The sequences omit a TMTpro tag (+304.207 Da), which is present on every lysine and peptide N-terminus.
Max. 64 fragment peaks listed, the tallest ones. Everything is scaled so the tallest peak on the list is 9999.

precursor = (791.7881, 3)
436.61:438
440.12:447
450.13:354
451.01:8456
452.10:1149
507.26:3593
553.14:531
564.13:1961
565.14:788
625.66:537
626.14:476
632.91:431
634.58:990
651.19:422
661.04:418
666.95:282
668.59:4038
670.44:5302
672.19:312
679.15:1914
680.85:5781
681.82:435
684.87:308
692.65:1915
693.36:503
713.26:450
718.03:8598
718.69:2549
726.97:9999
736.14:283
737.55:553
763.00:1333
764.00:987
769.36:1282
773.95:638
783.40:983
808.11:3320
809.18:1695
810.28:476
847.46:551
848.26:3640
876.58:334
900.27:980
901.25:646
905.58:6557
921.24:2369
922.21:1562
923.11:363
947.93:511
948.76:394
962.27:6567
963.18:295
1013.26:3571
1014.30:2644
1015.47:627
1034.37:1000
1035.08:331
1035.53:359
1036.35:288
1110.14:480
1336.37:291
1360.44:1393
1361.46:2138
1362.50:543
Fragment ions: 726.97 = b11++, 451.01 = y1+, 962.27 = b15++, 905.58 = b14++, 680.85 = y10++, 670.44 = b10++, 848.26 = b13++, 507.26 = b6++, 1013.26 = b6+, 808.11 = y4+, 1014.30 = b6+ isotope, 921.24 = y5+, 564.13 = y2+, 679.15 = y3+, 809.18 = y4+ isotope, 922.21 = y5+ isotope, 1360.44 = y10+, 763.00 = b4+, 452.10 = y1+ isotope, 1034.37 = y6+, 634.58 = b9++, 783.40 = b12++, 900.27 = b5+, 565.14 = y2+ isotope, 901.25 = b5+ isotope, 553.14 = y7++
Best match: EISEHIPSAALIEDIK (99%)
Mods: only the fixed ones
Elemental formula: C94[13C]14H179N21[15N]4O33
Monoisotopic mass: 2372.3448 Da
Precursor mass error: -1.0 ppm
Cleavages seen: 10 of 15
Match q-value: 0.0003
Neutral mass: 2372.342 Da

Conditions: The sample is from Bacillus phage SPO1. Recorded for this sample: material: phage-infected cell lysate; extract: soluble protein after heat treatment (PISA); multiplexed conditions: buffer control, 3′3′-cGAMP 200 µM, 3′3′-cGG 200 µM; heat gradient 48–58 °C. Protein cleavage by trypsin. Peptides were fragmented with CID and the spectra were recorded on Orbitrap Eclipse. Low-resolution MS/MS; allow 0.5 m/z on fragment masses.